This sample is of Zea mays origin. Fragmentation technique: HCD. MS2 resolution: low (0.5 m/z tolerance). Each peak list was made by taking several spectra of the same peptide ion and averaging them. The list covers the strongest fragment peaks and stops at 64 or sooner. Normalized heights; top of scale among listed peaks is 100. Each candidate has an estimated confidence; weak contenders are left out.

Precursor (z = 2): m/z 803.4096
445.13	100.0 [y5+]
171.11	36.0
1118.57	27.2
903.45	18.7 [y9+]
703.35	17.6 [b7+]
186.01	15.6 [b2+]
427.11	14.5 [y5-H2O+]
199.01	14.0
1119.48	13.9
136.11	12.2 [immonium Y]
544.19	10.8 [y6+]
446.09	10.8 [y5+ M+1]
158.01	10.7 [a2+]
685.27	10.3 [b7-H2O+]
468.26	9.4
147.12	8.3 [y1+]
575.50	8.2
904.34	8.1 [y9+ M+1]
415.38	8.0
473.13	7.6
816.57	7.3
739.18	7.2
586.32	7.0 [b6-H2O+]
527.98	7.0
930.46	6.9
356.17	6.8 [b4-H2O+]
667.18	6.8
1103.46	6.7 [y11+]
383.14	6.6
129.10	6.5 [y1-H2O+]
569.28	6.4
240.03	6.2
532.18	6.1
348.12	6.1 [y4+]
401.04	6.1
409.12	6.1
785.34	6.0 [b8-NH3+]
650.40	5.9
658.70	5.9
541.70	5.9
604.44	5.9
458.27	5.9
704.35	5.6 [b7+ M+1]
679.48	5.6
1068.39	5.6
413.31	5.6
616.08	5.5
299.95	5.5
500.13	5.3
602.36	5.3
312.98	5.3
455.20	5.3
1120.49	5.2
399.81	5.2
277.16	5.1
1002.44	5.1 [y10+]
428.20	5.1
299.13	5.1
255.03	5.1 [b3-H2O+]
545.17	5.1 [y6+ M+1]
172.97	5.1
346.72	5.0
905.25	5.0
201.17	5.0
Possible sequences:
* NASTETVVPYVPGSGK: confident, 99%
Modifications: none
Formula: C70H112N18O25
Monoisotopic mass: 1604.8046 Da
Bond coverage: 8 of 15
Order taken from the database: N1-A2, S3-E5, V8-Y10, G13-G15